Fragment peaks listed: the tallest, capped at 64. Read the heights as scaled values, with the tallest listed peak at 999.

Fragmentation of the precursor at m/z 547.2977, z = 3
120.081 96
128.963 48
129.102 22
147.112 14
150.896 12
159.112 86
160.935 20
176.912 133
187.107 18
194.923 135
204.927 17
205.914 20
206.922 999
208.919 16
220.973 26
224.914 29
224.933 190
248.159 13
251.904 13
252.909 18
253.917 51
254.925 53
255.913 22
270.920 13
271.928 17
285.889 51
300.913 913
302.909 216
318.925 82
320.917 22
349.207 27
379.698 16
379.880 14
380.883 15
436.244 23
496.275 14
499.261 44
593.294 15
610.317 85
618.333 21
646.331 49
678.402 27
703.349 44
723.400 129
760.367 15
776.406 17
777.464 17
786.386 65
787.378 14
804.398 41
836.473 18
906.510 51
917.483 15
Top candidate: GRDLGFGTILNFTTK (very strong)
PTMs: none
Calculated mass: 1638.8730 Da
Precursor error: -1.0 ppm
Intensity explained: 17%
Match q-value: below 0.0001
Peak annotations:
m/z 120.081: immonium F
m/z 129.102: y1-H2O
m/z 147.112: y1
m/z 248.159: y2
m/z 349.207: y3
m/z 496.275: y4
m/z 499.261: b5
m/z 593.294: y5-NH3
m/z 610.317: y5
m/z 618.333: a6
m/z 646.331: b6
m/z 703.349: b7
m/z 723.400: y6
m/z 776.406: a8
m/z 786.386: b8-H2O
m/z 804.398: b8
m/z 917.483: b9

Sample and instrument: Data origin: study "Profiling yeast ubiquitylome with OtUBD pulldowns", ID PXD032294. The sample derives from Saccharomyces cerevisiae. Conditions of this sample: material: whole cell lysate, affinity pulldown eluate; medium: YPD; time: mid-exponential phase. The protein sample was treated with trypsin for digestion. MS/MS acquired on Q Exactive.